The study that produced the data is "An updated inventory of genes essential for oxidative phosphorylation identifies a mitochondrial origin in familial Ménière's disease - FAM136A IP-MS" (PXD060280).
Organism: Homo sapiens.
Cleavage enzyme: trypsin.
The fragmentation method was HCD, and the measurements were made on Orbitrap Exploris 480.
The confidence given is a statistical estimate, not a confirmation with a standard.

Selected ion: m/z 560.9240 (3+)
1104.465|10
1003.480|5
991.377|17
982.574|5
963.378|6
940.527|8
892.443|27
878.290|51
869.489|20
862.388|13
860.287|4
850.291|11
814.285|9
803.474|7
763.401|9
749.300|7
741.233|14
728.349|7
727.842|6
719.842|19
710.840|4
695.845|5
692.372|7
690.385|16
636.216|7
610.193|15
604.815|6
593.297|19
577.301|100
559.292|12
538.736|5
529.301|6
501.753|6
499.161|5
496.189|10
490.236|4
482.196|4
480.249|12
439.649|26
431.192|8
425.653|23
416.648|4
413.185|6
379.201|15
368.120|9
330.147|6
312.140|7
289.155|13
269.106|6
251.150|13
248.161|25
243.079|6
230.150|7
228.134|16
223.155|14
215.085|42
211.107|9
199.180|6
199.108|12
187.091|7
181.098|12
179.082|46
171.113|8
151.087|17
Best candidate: C[Pyro-carbamidomethyl]VDDHMHLIPTMTK
Match probability: 75%
Also possible: anything else [25%]
Annotation: 171.11 [int. PT-CO] | 181.10 [y3-H2O 2+] | 199.11 [int. PT] | 215.09 [a2] | 223.16 [int. HL-CO] | 230.15 [y2-H2O] | 243.08 [b2] | 248.16 [y2] | 251.15 [int. HL] | 269.11 [int. HM] | 289.16 [y5 2+] | 312.14 [int. PTM-H2O] | 330.15 [int. PTM] | 368.12 [int. DDH] | 379.20 [y3] | 439.65 [b7 2+] | 480.25 [y4] | 496.19 [b8 2+] | 499.16 [int. DDHM] | 559.29 [y5-H2O] | 577.30 [y5] | 604.82 [y10 2+] | 610.19 [b5] | 690.39 [y6] | 710.84 [y12-H2O 2+] | 719.84 [y12 2+] | 741.23 [b6] | 803.47 [y7] | 850.29 [a7] | 860.29 [b7-H2O] | 878.29 [b7] | 940.53 [y8] | 963.38 [a8] | 991.38 [b8] | 1104.47 [b9]